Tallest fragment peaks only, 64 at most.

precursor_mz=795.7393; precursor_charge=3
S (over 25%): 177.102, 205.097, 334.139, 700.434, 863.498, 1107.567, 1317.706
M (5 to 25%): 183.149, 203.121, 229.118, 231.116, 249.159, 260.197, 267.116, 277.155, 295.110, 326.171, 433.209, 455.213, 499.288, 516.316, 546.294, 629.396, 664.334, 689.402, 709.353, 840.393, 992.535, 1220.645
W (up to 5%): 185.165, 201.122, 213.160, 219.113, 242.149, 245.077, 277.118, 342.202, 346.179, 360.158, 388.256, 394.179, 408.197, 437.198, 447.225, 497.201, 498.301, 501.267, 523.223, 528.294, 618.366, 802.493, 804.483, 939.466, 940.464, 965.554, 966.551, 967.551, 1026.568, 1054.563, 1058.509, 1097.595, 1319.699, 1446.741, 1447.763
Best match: GFEVLYMVEPIDEYAIQQLK, confident
Modifications: none; Elemental formula: C111H169N23O33S; Calculated mass: 2384.1974 Da; Mass error: -0.6 ppm; Backbone bonds with an ion: 17 of 19; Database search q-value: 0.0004; Neutral mass: 2384.196 Da
Assignments: 177.102 (a2); 185.165 (internal VL-CO); 201.122 (internal EV-CO); 203.121 (internal MV-CO); 205.097 (b2); 213.160 (internal VL); 229.118 (internal EV); 231.116 (internal MV); 242.149 (internal IQ); 245.077 (internal DE); 249.159 (internal LY-CO); 260.197 (y2); 267.116 (internal YM-CO); 277.118 (internal FE); 277.155 (internal LY); 295.110 (internal YM); 326.171 (internal VEP); 334.139 (b3); 342.202 (y6-NH3²⁺); 360.158 (internal MVE); 388.256 (y3); 394.179 (internal YMV); 408.197 (internal LYM); 433.209 (b4); 455.213 (internal EPID); 498.301 (y4-H2O); 499.288 (y4-NH3); 516.316 (y4); 523.223 (internal YMVE); 546.294 (b5); 629.396 (y5); 700.434 (y6); 709.353 (b6); 840.393 (b7); 863.498 (y7); 939.466 (b8); 940.464 (b8 iso1); 992.535 (y8); 1107.567 (y9); 1220.645 (y10); 1317.706 (y11); 1446.741 (y12)

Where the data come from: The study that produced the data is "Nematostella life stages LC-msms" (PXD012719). The analysed material came from Nematostella vectensis. The protease used was trypsin. Data acquired on Q Exactive. Charge deconvolution was applied to those fragments whose charge was readable.